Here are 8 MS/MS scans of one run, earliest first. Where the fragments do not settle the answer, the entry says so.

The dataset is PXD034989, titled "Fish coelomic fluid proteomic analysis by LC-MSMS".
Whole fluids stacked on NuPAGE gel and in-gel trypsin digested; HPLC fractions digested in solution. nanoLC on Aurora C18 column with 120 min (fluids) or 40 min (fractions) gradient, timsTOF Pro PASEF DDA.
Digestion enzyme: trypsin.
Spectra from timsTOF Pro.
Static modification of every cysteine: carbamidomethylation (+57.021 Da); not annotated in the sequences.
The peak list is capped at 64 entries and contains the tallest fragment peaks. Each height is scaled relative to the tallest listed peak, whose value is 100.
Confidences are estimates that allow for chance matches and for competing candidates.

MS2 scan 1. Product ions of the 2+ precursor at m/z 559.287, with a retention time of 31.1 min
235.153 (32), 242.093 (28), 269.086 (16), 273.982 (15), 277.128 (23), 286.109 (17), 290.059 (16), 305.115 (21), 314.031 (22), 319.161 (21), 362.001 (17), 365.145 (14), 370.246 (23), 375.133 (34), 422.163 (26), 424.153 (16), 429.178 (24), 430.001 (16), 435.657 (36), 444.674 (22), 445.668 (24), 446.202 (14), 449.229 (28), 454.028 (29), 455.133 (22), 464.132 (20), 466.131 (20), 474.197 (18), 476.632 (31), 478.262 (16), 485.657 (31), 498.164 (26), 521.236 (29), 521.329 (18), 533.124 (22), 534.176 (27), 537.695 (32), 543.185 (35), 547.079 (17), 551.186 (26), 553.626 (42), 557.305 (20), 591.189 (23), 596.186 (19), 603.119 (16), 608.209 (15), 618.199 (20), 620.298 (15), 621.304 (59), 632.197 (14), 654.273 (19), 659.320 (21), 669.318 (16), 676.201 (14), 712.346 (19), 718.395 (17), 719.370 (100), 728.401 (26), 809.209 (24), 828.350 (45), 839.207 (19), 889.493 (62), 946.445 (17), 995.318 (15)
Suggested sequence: NNGLVVMAGDK (prob. 99%)
Molecular formula: C46H80N14O16S; Share of listed intensity explained: 16%
Ion assignments: b3-NH3 269.086; b3 286.109; y3 319.161; y5 521.236; y6 620.298; y7 719.370; y9 889.493

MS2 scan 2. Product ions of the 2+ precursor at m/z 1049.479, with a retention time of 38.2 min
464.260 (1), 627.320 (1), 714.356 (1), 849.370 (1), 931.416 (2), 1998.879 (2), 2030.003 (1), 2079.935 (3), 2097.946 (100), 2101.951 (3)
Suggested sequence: VHVQYSSFSVDSEHEGYK (prob. 90%)
Molecular formula: C93H132N24O32; Share of listed intensity explained: 93%
Ion assignments: b4 464.260; b5 627.320; b6 714.356; y7 849.370; y16++ 931.416; y17 1998.879; precursor 2097.946

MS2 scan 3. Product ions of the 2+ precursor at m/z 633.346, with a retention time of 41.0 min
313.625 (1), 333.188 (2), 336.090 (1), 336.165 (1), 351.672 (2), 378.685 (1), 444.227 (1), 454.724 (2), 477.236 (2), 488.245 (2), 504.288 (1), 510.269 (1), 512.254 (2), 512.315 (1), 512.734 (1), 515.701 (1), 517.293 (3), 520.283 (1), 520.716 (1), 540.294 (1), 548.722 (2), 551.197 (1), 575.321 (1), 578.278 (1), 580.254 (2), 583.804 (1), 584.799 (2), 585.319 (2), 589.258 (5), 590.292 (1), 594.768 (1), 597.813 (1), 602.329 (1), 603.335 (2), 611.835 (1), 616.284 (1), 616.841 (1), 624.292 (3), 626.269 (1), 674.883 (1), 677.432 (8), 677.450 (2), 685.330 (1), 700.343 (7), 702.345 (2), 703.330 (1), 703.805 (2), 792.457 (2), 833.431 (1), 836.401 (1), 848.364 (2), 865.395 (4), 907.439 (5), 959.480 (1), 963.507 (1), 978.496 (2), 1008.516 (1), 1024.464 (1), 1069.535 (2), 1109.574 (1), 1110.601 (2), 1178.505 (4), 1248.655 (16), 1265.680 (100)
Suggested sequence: RESTDLYLLR (prob. 90%)
Molecular formula: C55H92N16O18; Share of listed intensity explained: 55%
Ion assignments: b6++ 351.672; b5 589.258; y5 677.432; b6 702.345; y6 792.457; b7-NH3 848.364; b7 865.395; y8-NH3 963.507; b8 978.496; y9 1109.574; precursor 1265.680

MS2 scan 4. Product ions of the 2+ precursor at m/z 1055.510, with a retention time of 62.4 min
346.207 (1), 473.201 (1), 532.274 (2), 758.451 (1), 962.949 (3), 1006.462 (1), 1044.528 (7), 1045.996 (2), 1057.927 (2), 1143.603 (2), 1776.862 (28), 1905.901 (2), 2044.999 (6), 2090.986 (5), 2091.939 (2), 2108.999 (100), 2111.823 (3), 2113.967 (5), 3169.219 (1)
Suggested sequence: VSM[+15.9949]PPYDTETQSLIDAAQK (prob. 60%)
Ion assignments: y3 346.207; y5 532.274; y7 758.451; y16 1776.862; y17-H2O 1905.901

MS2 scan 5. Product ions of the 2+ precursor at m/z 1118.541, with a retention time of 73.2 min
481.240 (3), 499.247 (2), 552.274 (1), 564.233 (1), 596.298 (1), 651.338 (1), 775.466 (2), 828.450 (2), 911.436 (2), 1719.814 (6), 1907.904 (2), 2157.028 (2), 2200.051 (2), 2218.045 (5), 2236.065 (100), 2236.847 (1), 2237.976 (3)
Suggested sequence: GGTISTPLTGDDNDQLVDYVR (prob. 90%)
Molecular formula: C94H150N26O37; Share of listed intensity explained: 84%; Protein: C-type lectin domain family 3 member B (CLEC3B, A0A674EDH3); Position in protein: 98-118
Ion assignments: b6-H2O 499.247; y4 552.274; b7-H2O 596.298; y5 651.338; b9 828.450; y15 1719.814; y17 1907.904; precursor 2236.065

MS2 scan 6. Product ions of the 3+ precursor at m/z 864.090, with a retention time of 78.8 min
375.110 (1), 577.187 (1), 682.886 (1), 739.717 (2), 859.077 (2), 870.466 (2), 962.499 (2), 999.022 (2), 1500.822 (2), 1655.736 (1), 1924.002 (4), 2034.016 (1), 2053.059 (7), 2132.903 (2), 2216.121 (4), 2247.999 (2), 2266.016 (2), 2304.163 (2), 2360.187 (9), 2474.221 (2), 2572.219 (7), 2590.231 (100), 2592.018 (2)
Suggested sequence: DDGSYGAWTHHPTSYWLTGLVVK (prob. 60%)
Ion assignments: b4 375.110; b6-H2O 577.187; y13 1500.822; y18 2053.059; b19 2132.903; y19 2216.121; y21 2360.187; precursor 2590.231

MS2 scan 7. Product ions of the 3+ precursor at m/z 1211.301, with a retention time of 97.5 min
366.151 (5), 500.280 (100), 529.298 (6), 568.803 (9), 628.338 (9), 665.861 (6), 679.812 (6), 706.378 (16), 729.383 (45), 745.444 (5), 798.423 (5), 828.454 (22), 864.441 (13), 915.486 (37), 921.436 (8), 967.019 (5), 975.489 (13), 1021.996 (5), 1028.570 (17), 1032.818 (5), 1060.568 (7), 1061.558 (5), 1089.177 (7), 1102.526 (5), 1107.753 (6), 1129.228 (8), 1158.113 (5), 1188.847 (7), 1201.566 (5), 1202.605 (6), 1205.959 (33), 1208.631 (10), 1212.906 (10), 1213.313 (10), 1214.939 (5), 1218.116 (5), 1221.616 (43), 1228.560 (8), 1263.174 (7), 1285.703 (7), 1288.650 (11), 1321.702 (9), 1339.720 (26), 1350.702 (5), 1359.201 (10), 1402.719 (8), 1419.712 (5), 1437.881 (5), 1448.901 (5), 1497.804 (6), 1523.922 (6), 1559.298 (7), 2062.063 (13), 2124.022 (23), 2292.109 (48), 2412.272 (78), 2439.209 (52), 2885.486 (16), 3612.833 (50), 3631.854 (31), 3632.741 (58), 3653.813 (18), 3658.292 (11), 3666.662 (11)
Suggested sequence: IQYSLTGTGADLPPVGLFTVDSNSGILSVTQPLDR (prob. 90%)
Molecular formula: C161H259N41O54; Share of listed intensity explained: 40%; Protein: Cadherin-1 (LOC115167390, A0A674EMI0); Position in protein: 194-228
Ion assignments: y4 500.280; y5 628.338; b6 706.378; y6 729.383; y7 828.454; b8 864.441; y8 915.486; y9 1028.570; y22++ 1158.113; b12-H2O 1202.605; y24++ 1263.174; y12 1285.703; y19 2062.063; y23 2412.272; b29-H2O 2885.486; precursor 3631.854

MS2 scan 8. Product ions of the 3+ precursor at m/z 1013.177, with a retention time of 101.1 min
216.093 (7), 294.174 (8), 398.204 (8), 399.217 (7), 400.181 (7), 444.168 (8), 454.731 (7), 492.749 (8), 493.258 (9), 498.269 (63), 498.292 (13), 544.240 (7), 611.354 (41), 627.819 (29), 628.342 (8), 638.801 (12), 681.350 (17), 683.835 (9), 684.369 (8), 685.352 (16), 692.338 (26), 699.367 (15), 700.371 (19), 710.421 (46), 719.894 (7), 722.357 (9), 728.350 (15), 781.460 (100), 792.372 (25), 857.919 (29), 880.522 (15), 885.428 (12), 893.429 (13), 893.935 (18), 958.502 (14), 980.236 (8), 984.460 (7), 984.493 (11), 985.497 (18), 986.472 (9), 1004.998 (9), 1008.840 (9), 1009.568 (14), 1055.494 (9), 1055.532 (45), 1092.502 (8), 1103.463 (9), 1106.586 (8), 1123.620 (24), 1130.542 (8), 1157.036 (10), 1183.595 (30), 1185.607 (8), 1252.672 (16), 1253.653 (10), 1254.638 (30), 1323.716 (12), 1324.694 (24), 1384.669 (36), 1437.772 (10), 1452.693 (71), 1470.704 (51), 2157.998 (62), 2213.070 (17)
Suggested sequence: TGPAATKLGEVTEAESMIAGNEVAVIGFFK (prob. 90%)
Molecular formula: C135H217N33O44S; Share of listed intensity explained: 34%; Protein: Protein disulfide-isomerase (PDIA1, C0PU58); Position in protein: 46-75
Ion assignments: b5 398.204; GNEV internal 400.181; y4 498.269; y5 611.354; b13++ 628.342; y6 710.421; y7 781.460; y8 880.522; b18-NH3++ 885.428; b18++ 893.935; y9 1009.568; y10-NH3 1106.586; y10 1123.620; b22 2157.998